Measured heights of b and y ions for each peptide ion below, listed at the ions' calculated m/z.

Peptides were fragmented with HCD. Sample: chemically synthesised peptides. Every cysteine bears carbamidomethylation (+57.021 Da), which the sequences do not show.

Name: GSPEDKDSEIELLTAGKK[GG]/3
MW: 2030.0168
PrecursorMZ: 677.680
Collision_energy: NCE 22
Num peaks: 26
145.0608 2 b2
261.1557 9 y1
309.6821 3 y5 2+
366.2242 5 y6 2+
389.2507 3 y2
422.7662 4 y7 2+
446.2722 40 y3
473.1935 2 b9 2+
487.2875 2 y8 2+
517.3093 37 y4
529.7355 6 b10 2+
594.2568 44 b11 2+
618.3569 100 y5
650.7988 55 b12 2+
707.3408 20 b13 2+
731.4410 40 y6
757.8647 14 b14 2+
793.3832 2 b15 2+
844.5251 11 y7
895.4625 2 y15 2+
943.9889 5 y16 2+
945.3796 10 b9
973.5677 5 y8
1058.4636 8 b10
1187.5062 21 b11
1300.5903 13 b12

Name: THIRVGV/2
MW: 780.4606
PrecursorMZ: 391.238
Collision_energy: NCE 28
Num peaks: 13
118.0863 8 y1
175.1077 2 y2
239.1139 39 b2
254.6532 3 b4 2+
304.1874 2 b5 2+
332.6981 7 b6 2+
340.7137 72 y6 2+
352.1979 4 b3
430.2773 15 y4
508.2990 3 b4
543.3613 100 y5
664.3889 5 b6
680.4202 6 y6

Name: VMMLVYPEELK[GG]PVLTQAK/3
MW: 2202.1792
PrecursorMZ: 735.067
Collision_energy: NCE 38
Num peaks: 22
147.1128 9 y1
218.1499 11 y2
231.1162 56 b2
346.2085 8 y3
362.1566 20 b3
378.7343 2 y7 2+
447.2562 27 y4
475.2407 8 b4
499.8033 3 y8 2+
560.3402 19 y5
574.3091 2 b5
659.4086 5 y6
733.9143 19 y12 2+
737.3724 1 b6
756.4614 100 y7
815.4460 9 y13 2+
998.5993 16 y8
1111.6833 7 y9
1240.7260 6 y10
1369.7686 3 y11
1466.8213 13 y12
1629.8846 1 y13

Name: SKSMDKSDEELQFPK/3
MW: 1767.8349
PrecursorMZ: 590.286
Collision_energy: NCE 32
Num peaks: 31
147.1128 7 y1
216.1343 32 b2
244.1656 51 y2
303.1663 4 b3
391.2340 19 y3
434.2068 2 b4
440.1975 5 b8 2+
504.7188 1 b9 2+
519.2925 7 y4
549.2337 7 b5
569.2401 4 b10 2+
610.8115 12 y10 2+
625.7821 4 b11 2+
632.3766 11 y5
668.3250 13 y11 2+
677.3287 3 b6
689.8114 5 b12 2+
733.8452 13 y12 2+
761.4192 10 y6
763.3456 2 b13 2+
777.3613 100 y13 2+
879.3876 2 b8
890.4618 9 y7
1005.4888 9 y8
1008.4302 1 b9
1092.5208 19 y9
1137.4729 2 b10
1220.6157 2 y10
1250.5569 2 b11
1335.6427 3 y11
1378.6155 1 b12

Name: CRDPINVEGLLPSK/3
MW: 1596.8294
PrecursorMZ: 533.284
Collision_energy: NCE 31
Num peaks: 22
147.1128 9 y1
216.5866 4 b3 2+
234.1448 9 y2
265.1130 7 b4 2+
317.1390 2 b2
321.6550 7 b5 2+
331.1976 100 y3
378.6765 29 b6 2+
428.2107 12 b7 2+
432.1660 27 b3
444.2816 19 y4
521.2427 1 b9 2+
529.2188 52 b4
557.3657 5 y5
614.3872 66 y6
642.3028 54 b5
743.4298 63 y7
756.3458 86 b6
842.4982 19 y8
855.4141 12 b7
956.5411 20 y9
1041.4781 4 b9

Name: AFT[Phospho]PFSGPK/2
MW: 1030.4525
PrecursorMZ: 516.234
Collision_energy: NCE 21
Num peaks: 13
147.1128 1 y1
219.1128 41 b2
244.1656 3 y2
301.1870 5 y3
316.6738 3 y6 2+
388.2191 5 y4
400.1268 52 b3
407.1808 3 y7 2+
480.7150 29 y8 2+
535.2875 5 y5
632.3402 100 y6
813.3542 57 y7
960.4227 2 y8

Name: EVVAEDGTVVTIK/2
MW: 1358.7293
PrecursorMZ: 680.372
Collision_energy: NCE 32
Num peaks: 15
147.1128 13 y1
229.1183 100 b2
260.1969 8 y2
328.1867 26 b3
361.2445 38 y3
399.2238 7 b4
460.3130 28 y4
528.2664 2 b5
559.3813 10 y5
660.4291 6 y6
717.4505 31 y7
832.4775 51 y8
961.5201 51 y9
1032.5571 74 y10
1131.6256 32 y11

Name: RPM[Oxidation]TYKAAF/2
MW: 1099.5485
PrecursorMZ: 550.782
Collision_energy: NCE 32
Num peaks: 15
166.0863 71 y1
237.1234 51 y2
254.1611 5 b2
308.1605 5 y3
397.2049 5 b6 2+
432.7234 100 b7 2+
468.2420 87 b8 2+
472.7310 1 y8 2+
502.2442 13 b4
599.3188 1 y5
665.3076 76 b5
793.4025 53 b6
847.4019 2 y7
864.4396 39 b7
935.4767 6 b8

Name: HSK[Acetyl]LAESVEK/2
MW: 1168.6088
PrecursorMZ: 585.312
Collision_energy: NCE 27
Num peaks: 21
147.1128 48 y1
225.0982 57 b2
276.1554 47 y2
354.6874 2 b6 2+
375.2238 10 y3
395.2037 17 b3
398.2034 9 b7 2+
462.2558 33 y4
508.2878 21 b4
512.2589 2 b9 2+
516.7822 13 y9 2+
579.3250 18 b5
591.2985 12 y5
662.3356 22 y6
708.3675 37 b6
775.4196 32 y7
795.3995 30 b7
894.4680 30 b8
945.5251 65 y8
1023.5106 53 b9
1032.5571 100 y9

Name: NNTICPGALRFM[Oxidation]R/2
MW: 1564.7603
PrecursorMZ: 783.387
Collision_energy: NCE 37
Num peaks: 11
175.1190 38 y1
229.0931 100 b2
330.1408 52 b3
405.2262 11 y6 2+
443.2249 9 b4
469.2228 2 y3
603.2555 2 b5
866.4665 2 y7
963.5193 3 y8
1097.5520 4 b10
1244.6205 2 b11

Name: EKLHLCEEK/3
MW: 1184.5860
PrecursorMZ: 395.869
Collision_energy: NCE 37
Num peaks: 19
147.1128 65 y1
258.1448 100 b2
276.1554 53 y2
339.6600 1 y5 2+
371.2289 5 b3
391.2049 3 b6 2+
405.1980 20 y3
408.1895 58 y6 2+
455.7262 1 b7 2+
464.7315 6 y7 2+
508.2878 10 b4
528.7789 1 y8 2+
565.2286 82 y4
621.3719 3 b5
678.3127 47 y5
781.4025 2 b6
815.3716 12 y6
910.4451 1 b7
928.4557 2 y7

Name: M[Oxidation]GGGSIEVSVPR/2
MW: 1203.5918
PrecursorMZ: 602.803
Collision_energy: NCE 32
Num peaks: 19
175.1190 9 y1
205.0641 56 b2
262.0856 19 b3
272.1717 72 y2
319.1071 15 b4
371.2401 17 y3
400.2372 1 y7 2+
406.1391 10 b5
458.2722 74 y4
519.2231 3 b6
557.3406 73 y5
648.2657 4 b7
686.3832 100 y6
747.3342 2 b8
799.4672 39 y7
886.4993 23 y8
943.5208 31 y9
1000.5422 32 y10
1057.5636 28 y11